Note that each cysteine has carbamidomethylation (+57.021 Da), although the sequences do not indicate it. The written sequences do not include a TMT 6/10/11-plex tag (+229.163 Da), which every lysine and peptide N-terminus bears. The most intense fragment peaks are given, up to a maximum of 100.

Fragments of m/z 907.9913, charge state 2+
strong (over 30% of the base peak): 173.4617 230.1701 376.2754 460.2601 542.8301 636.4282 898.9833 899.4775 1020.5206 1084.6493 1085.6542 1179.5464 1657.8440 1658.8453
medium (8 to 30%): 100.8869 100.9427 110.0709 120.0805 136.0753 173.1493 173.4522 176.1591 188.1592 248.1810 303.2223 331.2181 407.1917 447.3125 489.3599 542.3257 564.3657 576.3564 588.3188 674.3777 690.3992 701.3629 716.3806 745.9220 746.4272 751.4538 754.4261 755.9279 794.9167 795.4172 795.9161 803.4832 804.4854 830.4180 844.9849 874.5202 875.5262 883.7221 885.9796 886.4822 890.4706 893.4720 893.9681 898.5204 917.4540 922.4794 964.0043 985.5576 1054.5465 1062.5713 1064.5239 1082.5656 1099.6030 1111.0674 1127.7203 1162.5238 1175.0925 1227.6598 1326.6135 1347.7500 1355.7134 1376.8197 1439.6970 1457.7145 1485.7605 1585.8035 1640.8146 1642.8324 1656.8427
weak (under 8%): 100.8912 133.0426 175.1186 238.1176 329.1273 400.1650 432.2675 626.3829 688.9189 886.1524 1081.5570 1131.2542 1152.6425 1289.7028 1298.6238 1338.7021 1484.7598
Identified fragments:
y1 +K 376.2754
y2 +L 489.3599
y3 +F 636.4282
y4 +D 751.4538
y5 +F 898.5204
y6 +S 985.5576
y7 +N 1099.6030
y8 +Q 1227.6598
y9 +Q 1355.7134
y10 +E 1484.7598
b1 +T 331.2181
b2 +E 460.2601
b3 +Q 588.3188
b4 +Q 716.3806
b5 +N 830.4180
b6 +S 917.4540
b7 +F 1064.5239
b8 +D 1179.5464
b9 +F 1326.6135
b10 +L 1439.6970
y7-NH3 1082.5656
y9-NH3 1338.7021
b8-NH3 1162.5238
a1 303.2223
a2 432.2675
a9 1298.6238
parent-H2O^2+ 898.9833
parent-NH3^2+ 899.4775
immonium F 120.0805
tag ion 230.1701
Best match: TEQQNSFDFLK - very high, 99%
Monoisotopic mass: 1813.9616 Da
Backbone bonds with an ion: 10 of 10
Protein's organism: Homo sapiens
Residues whose order the peaks leave open: none

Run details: Sample: Homo sapiens. Experimental condition: material: sperm from semen; clinical group: normal. The peptides result from digestion with trypsin. These are HCD spectra acquired on Orbitrap Fusion.